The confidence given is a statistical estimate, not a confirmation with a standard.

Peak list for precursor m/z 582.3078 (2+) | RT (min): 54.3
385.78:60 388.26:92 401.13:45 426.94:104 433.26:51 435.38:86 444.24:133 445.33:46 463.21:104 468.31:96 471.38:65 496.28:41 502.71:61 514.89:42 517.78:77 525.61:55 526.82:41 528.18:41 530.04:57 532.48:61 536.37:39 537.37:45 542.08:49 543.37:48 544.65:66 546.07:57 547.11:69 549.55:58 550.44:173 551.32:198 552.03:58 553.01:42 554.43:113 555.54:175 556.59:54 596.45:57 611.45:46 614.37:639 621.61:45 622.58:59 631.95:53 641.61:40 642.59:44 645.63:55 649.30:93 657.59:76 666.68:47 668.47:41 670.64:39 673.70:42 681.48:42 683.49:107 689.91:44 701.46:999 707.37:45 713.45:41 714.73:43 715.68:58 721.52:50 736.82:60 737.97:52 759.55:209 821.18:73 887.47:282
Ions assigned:
388.26,y3 +LKK
614.37,y5 +PE
701.46,y6 +S
887.47,y7 +W
444.24,y7²⁺
463.21,b3 +(fo)-TFW
683.49,y6-H2O
435.38,y7-H2O²⁺ or a3
Shortlist:
* (fo)-TFWSPELKK	85%
Molecular formula: C56H82N12O15 | Mass error: -1.0 ppm | Backbone bonds with an ion: 4 of 8 | Precursor neutral mass: 1162.601 Da

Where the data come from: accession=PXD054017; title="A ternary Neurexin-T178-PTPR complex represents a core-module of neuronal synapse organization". The study's record names Mus musculus and Rattus norvegicus. Sample conditions: material: brain membrane fraction; treatment: affinity purification with anti-RTN4R; method: Orbitrap Elite, CID top10. The sample was digested using trypsin. The fragment scans are low resolution (about ±0.5 m/z).